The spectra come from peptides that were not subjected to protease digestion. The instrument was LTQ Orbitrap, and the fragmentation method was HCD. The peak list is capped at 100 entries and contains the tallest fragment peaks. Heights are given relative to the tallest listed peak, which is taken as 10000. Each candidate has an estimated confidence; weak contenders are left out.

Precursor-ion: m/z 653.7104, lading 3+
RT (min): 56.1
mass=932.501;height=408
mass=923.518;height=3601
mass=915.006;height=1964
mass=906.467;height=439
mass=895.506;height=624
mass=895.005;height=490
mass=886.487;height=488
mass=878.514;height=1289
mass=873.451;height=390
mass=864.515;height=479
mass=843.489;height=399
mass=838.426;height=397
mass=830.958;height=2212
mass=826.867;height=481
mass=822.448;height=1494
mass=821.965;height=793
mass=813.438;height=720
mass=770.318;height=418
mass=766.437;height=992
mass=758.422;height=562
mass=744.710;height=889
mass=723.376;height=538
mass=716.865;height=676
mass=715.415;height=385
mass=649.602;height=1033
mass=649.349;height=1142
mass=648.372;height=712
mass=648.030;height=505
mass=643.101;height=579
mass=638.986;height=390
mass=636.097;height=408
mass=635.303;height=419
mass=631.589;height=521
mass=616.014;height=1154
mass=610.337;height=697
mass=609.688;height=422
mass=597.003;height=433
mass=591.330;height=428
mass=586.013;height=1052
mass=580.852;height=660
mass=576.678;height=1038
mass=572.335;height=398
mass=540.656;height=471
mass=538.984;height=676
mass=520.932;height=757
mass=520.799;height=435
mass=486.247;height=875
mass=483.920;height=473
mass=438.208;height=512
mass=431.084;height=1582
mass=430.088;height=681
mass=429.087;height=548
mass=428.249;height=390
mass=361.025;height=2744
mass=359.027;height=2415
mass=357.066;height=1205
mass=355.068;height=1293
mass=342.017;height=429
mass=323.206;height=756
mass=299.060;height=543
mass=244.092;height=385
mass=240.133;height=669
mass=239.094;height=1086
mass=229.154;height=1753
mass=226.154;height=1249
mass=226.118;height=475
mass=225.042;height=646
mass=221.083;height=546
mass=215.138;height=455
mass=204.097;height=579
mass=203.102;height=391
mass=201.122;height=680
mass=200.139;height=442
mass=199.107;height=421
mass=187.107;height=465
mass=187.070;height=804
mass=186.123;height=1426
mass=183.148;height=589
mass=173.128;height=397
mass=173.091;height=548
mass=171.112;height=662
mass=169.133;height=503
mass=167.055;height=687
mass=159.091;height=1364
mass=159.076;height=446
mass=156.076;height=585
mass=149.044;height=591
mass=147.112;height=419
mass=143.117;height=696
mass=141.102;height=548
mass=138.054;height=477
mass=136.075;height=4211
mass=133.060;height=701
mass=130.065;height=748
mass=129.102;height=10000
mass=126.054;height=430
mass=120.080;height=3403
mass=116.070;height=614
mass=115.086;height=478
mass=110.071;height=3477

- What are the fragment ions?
  110.071 -> immonium H; 133.060 -> y1; 141.102 -> b3-H2O 2+; 143.117 -> a2; 171.112 -> b2; 187.070 -> y2-NH3; 204.097 -> y2; 428.249 -> b4; 438.208 -> y4; 572.335 -> y10-NH3 2+; 580.852 -> y10 2+; 597.003 -> y15 3+; 616.014 -> y16 3+; 648.030 -> parent-NH3 3+; 648.372 -> b11 2+; 766.437 -> y13 2+; 822.448 -> y14-NH3 2+; 830.958 -> y14 2+; 878.514 -> b15 2+; 886.487 -> y15-NH3 2+; 895.005 -> y15 2+; 895.506 -> y15 2+ M+1; 915.006 -> y16-NH3 2+; 923.518 -> y16 2+

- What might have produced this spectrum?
  IGKELEELRARLLPHAN
How sure: high